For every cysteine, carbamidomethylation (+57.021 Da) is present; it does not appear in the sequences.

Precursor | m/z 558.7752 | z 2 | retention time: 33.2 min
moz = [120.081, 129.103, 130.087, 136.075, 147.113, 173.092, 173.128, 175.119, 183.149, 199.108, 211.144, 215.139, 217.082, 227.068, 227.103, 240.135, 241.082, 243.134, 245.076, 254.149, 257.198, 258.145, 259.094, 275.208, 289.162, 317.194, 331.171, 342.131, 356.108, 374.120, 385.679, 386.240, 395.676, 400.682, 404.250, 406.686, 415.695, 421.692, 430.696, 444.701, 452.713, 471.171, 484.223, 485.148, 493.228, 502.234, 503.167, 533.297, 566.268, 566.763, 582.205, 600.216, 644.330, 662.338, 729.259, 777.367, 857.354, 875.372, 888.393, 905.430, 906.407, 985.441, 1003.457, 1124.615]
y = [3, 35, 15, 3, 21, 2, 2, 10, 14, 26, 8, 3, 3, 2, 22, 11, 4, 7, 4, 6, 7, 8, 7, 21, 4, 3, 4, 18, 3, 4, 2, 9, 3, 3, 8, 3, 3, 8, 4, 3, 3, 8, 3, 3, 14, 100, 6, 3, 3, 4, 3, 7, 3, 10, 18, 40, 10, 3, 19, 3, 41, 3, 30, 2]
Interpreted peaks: {"129.103": "y1-H2O", "130.087": "y1-NH3", "147.113": "y1", "183.149": "a2", "199.108": "internal PE-CO", "211.144": "b2", "217.082": "internal ED-CO", "227.068": "internal ED-H2O", "227.103": "internal PE", "241.082": "internal EE-H2O", "245.076": "internal ED", "257.198": "y2-H2O", "258.145": "y4-H2O++", "259.094": "internal EE", "275.208": "y2", "342.131": "internal PED", "356.108": "internal EDE-H2O", "374.120": "internal EDE", "386.240": "y3-H2O", "404.250": "y3", "444.701": "y7-H2O++", "471.171": "internal PEDE", "493.228": "y8-H2O++", "502.234": "y8++", "503.167": "internal EDEE", "533.297": "y4", "600.216": "internal PEDEE", "644.330": "y5-H2O", "662.338": "y5", "729.259": "internal PEDEEE", "777.367": "y6", "888.393": "y7-H2O", "906.407": "y7", "985.441": "y8-H2O", "1003.457": "y8"}
Leading candidate: LPEDEEEKK, secure, 99%
Mass error: +1.1 ppm | Intensity explained: 82% | Residues the ladder does not order: none

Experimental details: The analysed material came from Homo sapiens. Dissociation method: HCD.